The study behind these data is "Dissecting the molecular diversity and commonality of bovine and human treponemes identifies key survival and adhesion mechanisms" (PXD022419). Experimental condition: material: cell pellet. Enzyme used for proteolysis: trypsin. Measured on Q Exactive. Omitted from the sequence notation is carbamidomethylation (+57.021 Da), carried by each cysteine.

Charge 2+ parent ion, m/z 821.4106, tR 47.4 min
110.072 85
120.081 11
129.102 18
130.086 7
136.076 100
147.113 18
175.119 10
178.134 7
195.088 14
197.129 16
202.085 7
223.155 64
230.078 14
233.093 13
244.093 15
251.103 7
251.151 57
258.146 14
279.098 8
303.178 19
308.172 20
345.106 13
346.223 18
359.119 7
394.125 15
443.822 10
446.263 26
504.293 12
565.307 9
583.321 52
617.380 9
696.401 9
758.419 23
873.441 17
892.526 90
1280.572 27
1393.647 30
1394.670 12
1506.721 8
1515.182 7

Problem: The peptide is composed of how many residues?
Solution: Residue count: 14.

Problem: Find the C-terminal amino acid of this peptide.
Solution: K, that is, lysine.

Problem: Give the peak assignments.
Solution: H immonium at 110.072, y1-H2O at 129.102, y1-NH3 at 130.086, Y immonium at 136.076, y1 at 147.113, HG internal at 195.088, PV internal at 197.129, IH-CO internal at 223.155, DN internal at 230.078, NE internal at 244.093, a2 at 251.103, IH internal at 251.151, y2-H2O at 258.146, b2 at 279.098, IHG internal at 308.172, DDN internal at 345.106, DNE internal at 359.119, b3 at 394.125, y4 at 446.263, PVIHG internal at 504.293, y5-H2O at 565.307, y5 at 583.321, PVIHGI internal at 617.380, y6 at 696.401, y8 at 892.526

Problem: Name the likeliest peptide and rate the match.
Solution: YDDNELPVIHGIEK
Reliability: confident, 99%

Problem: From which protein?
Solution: Small ribosomal subunit protein uS8 (rpsH, A0AA87NW18, Treponema medium), residues 66 to 79.

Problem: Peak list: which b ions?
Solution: b2 and b3.

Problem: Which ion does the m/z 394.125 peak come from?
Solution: The peak at m/z 394.125 is b3: the first 3 residues (YDD), charge 1+.